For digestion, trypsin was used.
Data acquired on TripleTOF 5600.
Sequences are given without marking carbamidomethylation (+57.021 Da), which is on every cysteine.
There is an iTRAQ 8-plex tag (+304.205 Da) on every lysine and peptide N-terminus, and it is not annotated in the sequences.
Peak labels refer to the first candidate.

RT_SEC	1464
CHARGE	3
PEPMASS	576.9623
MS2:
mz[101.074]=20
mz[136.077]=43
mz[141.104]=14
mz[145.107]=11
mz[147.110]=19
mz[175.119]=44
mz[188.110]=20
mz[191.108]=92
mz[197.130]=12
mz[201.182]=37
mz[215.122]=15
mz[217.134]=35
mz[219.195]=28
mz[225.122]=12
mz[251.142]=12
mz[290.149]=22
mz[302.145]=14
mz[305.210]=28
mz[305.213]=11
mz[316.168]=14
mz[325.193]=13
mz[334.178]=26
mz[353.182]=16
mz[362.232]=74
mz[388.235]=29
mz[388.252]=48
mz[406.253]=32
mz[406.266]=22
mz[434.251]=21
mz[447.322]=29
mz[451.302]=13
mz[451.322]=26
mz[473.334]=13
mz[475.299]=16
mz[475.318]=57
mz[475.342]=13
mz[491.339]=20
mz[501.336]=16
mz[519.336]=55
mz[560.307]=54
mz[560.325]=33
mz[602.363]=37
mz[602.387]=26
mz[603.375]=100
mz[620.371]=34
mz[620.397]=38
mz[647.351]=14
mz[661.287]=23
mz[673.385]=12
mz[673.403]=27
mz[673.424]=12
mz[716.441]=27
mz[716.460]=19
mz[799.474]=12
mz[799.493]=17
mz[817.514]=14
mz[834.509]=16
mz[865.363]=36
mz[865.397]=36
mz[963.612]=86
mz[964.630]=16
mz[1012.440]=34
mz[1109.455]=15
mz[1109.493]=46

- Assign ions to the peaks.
  * 175.119 = y1
* 290.149 = y2
* 661.287 = y5
* 865.397 = y7
* 1012.440 = y8
* 1109.493 = y9
* 406.266 = b1
* 519.336 = b2
* 620.397 = b3
* 501.336 = b2-H2O
* 602.387 = b3-H2O
* 305.213 = tag ion

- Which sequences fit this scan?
  TLTPFGFQNEDR - 0.99